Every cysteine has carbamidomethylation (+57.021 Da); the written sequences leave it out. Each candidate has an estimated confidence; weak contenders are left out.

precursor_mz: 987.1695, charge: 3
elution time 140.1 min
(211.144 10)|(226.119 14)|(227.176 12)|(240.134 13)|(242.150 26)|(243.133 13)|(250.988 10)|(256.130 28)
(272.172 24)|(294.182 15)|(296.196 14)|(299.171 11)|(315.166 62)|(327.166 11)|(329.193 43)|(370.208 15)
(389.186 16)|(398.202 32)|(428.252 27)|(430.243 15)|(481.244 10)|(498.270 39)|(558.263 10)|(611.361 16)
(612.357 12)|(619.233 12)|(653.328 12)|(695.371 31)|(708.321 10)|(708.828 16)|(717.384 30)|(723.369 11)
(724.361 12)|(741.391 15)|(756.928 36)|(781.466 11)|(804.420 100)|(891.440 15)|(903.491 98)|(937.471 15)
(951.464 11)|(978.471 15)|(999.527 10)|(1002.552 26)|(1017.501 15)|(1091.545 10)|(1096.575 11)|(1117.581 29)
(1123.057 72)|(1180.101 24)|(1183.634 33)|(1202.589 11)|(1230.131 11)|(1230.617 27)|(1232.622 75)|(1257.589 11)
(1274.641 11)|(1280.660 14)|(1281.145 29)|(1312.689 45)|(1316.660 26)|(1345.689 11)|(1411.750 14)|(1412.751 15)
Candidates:
  SVQIQNALGSDIIM[Oxidation]QLDDVVSSTVTGPR 99%
Precursor error: -3.4 ppm; Protein match: Queuine tRNA-ribosyltransferase catalytic subunit 1 (QTRT1, Q9BXR0); Protein positions: 143-170; Protein's organism: Homo sapiens; Residues whose order the peaks leave open: S1-Q3, N6-A7, L8-Q15, S22-V24, P27-R28
Fragment assignments: 804.42 [y8]; 903.49 [y9]; 1232.62 [y12]; 315.17 [b3]; 329.19 [y3]; 717.38 [y7]; 1117.58 [y11]; 256.13 [internal TGP]; 428.25 [b4]; 242.15 [internal QI]; 1002.55 [y10]; 272.17 [y2]; 389.19 [internal IM[Oxidation]Q]; 370.21 [internal QIQ]; 430.24 [y4]; 741.39 [b7]; 612.36 [y6-18]; 653.33 [b6-17]; 227.18 [internal II]; 724.36 [b7-17]; 723.37 [b7-18]; 1345.69 [y13]; 1202.59 [y23(2+)]; 299.17 [internal NAL]

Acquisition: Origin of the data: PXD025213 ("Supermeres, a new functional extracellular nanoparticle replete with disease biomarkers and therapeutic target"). Sample organism: Homo sapiens. Enzyme used for proteolysis: trypsin. For these measurements the instrument was Q Exactive Plus and fragmentation was done by HCD.